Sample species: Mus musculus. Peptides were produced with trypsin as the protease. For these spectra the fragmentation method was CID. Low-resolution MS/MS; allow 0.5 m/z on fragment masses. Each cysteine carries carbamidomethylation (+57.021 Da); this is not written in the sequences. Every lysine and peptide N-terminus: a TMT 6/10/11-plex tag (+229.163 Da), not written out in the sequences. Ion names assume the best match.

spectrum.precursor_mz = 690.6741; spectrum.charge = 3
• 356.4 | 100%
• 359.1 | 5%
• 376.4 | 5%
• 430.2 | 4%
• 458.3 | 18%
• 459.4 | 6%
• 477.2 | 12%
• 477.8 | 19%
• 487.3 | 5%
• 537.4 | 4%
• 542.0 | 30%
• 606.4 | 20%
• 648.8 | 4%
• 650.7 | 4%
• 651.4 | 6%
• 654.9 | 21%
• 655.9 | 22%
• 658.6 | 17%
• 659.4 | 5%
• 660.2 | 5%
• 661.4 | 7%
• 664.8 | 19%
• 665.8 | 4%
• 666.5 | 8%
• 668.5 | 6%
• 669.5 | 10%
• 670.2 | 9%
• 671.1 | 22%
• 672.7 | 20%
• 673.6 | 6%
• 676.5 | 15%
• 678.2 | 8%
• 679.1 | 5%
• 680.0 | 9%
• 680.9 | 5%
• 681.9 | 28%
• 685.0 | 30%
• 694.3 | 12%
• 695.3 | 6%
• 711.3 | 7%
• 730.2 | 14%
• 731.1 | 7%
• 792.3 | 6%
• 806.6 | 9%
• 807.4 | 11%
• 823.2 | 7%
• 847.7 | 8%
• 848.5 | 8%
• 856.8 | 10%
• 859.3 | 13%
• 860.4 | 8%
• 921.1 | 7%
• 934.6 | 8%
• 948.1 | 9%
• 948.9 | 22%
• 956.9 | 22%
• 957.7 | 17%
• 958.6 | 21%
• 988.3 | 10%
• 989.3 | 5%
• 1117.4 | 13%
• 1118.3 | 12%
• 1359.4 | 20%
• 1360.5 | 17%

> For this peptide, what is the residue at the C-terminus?
Arginine (R)

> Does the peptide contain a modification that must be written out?
No, none.

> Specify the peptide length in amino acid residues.
Number of residues: 15.

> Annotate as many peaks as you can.
356.4: y5(2+); 542.0: y8(2+); 671.1: y10(2+) or b10-H2O(2+); 948.9: b14(2+); 606.4: y9(2+); 1359.4: b10; 458.3: y3; 1360.5: b10+i; 730.2: b5; 859.3: b6; 1117.4: b8; 694.3: y5-NH3; 477.2: y7(2+); 807.4: b12(2+); 988.3: b7; 856.8: y14(2+); 860.4: b6+i; 823.2: y6-NH3; 731.1: b5+i; 711.3: y5; 792.3: y13(2+); 695.3: y5-NH3+i; 459.4: y3+i; 989.3: b7+i; 359.1: b1; 487.3: b2

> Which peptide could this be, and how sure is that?
  EQGGEEEELEPRPWR, confident, 99%